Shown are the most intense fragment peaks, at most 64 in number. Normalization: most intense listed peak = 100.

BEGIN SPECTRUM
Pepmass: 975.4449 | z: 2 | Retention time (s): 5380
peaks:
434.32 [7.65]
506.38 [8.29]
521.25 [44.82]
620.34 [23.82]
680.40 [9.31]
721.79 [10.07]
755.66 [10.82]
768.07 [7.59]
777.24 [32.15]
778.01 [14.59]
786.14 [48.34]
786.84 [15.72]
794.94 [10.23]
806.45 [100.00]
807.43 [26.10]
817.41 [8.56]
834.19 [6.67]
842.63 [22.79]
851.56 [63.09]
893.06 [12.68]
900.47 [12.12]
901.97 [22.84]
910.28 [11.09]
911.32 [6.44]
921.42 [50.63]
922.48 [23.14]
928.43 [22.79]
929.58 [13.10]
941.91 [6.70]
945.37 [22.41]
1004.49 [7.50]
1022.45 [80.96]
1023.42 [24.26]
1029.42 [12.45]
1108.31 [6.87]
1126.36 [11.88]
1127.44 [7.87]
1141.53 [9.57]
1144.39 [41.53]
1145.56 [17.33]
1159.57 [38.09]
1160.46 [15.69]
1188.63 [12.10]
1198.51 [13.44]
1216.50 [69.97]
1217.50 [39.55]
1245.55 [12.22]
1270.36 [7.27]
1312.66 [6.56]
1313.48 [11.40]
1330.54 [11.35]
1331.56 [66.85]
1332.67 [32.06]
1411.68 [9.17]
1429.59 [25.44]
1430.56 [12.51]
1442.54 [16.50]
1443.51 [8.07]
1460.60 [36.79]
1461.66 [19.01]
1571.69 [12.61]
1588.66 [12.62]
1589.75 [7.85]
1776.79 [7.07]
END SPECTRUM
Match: FTIQEDGHTDWVSC[Carbamidomethyl]VR
Confidence: 99%
Modifications: carbamidomethylation on C14; Formula: C84H124N24O28S; Monoisotopic mass: 1948.8738 Da; Error: +0.8 ppm; Intensity explained: 78%; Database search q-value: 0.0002; Residues whose order the peaks leave open: C14-R16
Ion assignments:
m/z 434.32: y3+
m/z 521.25: y4+
m/z 620.34: y5+
m/z 806.45: y6+
m/z 921.42: y7+
m/z 1022.45: y8+
m/z 1159.57: y9+
m/z 1216.50: y10+
m/z 1331.56: y11+
m/z 1460.60: y12+
m/z 1588.66: y13+
m/z 794.94: y13++
m/z 851.56: y14++
m/z 901.97: y15++
m/z 928.43: b8+
m/z 1029.42: b9+
m/z 1144.39: b10+
m/z 1330.54: b11+
m/z 1429.59: b12+
m/z 1004.49: y8-H2O+
m/z 1141.53: y9-H2O+
m/z 1198.51: y10-H2O+
m/z 1442.54: y12-H2O+
m/z 721.79: y12-H2O++
m/z 1571.69: y13-NH3+
m/z 893.06: y15-H2O++
m/z 1312.66: b11-H2O+
m/z 1313.48: b11-NH3+
m/z 1411.68: b12-H2O+
m/z 807.43: y6+ 13C
m/z 922.48: y7+ 13C
m/z 929.58: b8+ 13C
m/z 1023.42: y8+ 13C
m/z 1145.56: b10+ 13C
m/z 1160.46: y9+ 13C
m/z 1217.50: y10+ 13C
m/z 1332.67: y11+ 13C
m/z 1430.56: b12+ 13C
m/z 1443.51: y12-H2O+ 13C
m/z 1461.66: y12+ 13C
m/z 1589.75: y13+ 13C

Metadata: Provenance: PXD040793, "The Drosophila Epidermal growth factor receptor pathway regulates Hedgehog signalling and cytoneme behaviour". The sample material stems from Drosophila melanogaster. Larvae expressing UAS-Ihog-RFP or UAS-RFP (act-Gal4, Gal80ts, 18 h); RFP-Trap agarose immunoprecipitation; single SDS-PAGE gel slice, in-gel trypsin digestion; nanoLC C18 150 min gradient; LTQ-Orbitrap Velos DDA top20 CID. Conditions of this sample: material: whole larvae; genotype: act-Gal4, Gal80ts > UAS-Ihog-RFP; treatment: RFP-Trap pull-down of Ihog-RFP; time: 18 h transgene expression; extract: RFP-Trap immunoprecipitate. Enzyme: trypsin. Data were collected with CID fragmentation on LTQ Orbitrap Velos. Fragment m/z values are accurate only to about 0.5.